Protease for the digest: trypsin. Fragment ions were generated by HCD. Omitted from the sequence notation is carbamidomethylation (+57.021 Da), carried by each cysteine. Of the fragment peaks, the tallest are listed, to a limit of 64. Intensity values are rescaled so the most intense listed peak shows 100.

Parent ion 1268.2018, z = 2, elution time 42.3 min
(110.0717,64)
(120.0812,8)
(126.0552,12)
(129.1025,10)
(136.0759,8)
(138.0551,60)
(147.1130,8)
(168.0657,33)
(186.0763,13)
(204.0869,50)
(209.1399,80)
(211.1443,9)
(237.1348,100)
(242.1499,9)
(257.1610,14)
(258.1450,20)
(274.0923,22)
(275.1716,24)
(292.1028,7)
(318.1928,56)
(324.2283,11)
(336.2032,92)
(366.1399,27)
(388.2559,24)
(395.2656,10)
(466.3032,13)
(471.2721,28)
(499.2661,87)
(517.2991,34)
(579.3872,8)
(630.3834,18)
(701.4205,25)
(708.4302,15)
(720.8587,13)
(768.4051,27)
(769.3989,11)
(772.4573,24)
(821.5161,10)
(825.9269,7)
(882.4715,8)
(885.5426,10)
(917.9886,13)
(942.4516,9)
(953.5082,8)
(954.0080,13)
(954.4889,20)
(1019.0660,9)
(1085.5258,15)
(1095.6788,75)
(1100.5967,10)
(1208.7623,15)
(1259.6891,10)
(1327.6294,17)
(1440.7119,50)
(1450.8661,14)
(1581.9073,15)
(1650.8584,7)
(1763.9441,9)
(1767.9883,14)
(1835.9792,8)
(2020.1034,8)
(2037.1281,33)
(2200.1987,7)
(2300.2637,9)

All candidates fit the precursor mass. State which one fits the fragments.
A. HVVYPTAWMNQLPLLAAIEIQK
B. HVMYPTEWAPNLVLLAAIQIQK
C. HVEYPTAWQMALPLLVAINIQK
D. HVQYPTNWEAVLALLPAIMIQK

Choose A, HVVYPTAWMNQLPLLAAIEIQK.

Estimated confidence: secure
Fragment assignments:
ion	m/z
y1 +K	147.1130
y2 +Q	275.1716
y3 +I	388.2559
y4 +E	517.2991
y5 +I	630.3834
y6 +A	701.4205
y7 +A	772.4573
y8 +L	885.5426
y10 +PL	1095.6788
y11 +L	1208.7623
y13 +NQ	1450.8661
y14 +M	1581.9073
y15 +W	1767.9883
y18 +PTA	2037.1281
y18²⁺	1019.0660
y19 +Y	2200.1987
y19²⁺	1100.5967
b2 +HV	237.1348
b3 +V	336.2032
b4 +Y	499.2661
b7 +PTA	768.4051
b8 +W	954.4889
b9 +M	1085.5258
b11 +NQ	1327.6294
b12 +L	1440.7119
b12²⁺	720.8587
b14 +PL	1650.8584
b14²⁺	825.9269
b15 +L	1763.9441
b15²⁺	882.4715
b16²⁺ +A	917.9886
b17²⁺ +A	953.5082
y1-H2O	129.1025
y2-H2O	257.1610
y2-NH3	258.1450
y18-NH3	2020.1034
b3-H2O	318.1928
a2	209.1399
a4	471.2721
precursor-NH3²⁺	1259.6891
LP internal	211.1443
QL internal	242.1499
LPL internal	324.2283
PLLA internal	395.2656
PLLAA internal	466.3032
PLLAAI internal	579.3872
immonium H	110.0717
immonium Y	136.0759
b17²⁺ isotope	954.0080